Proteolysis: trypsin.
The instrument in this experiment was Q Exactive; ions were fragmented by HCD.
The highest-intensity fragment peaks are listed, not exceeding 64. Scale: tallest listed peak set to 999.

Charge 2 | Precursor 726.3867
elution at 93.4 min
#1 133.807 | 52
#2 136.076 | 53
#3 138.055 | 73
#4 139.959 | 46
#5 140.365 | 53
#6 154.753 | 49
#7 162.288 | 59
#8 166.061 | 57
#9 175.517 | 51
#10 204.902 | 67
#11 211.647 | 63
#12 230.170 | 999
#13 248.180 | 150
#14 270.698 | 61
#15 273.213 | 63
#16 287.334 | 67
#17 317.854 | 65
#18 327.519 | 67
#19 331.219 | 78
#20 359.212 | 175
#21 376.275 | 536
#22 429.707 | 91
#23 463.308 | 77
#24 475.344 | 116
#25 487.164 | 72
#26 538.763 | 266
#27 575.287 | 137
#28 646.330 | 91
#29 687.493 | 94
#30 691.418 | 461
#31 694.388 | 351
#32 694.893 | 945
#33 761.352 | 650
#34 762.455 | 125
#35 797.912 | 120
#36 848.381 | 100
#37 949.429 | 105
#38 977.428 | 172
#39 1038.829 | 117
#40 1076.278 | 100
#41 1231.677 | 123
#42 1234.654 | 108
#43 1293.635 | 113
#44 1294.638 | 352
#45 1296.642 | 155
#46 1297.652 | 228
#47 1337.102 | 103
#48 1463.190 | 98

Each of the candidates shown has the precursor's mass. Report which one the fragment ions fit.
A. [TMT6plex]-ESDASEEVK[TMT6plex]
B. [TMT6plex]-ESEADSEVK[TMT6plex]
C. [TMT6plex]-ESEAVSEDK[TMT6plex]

Option B: [TMT6plex]-ESEADSEVK[TMT6plex].

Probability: 99%
Ion assignments:
y1 376.275
y2 475.344
y4 691.418
b1 359.212
b3 575.287
b4 646.330
b5 761.352
b6 848.381
b7 977.428
a1 331.219
a7 949.429
tag ion 230.170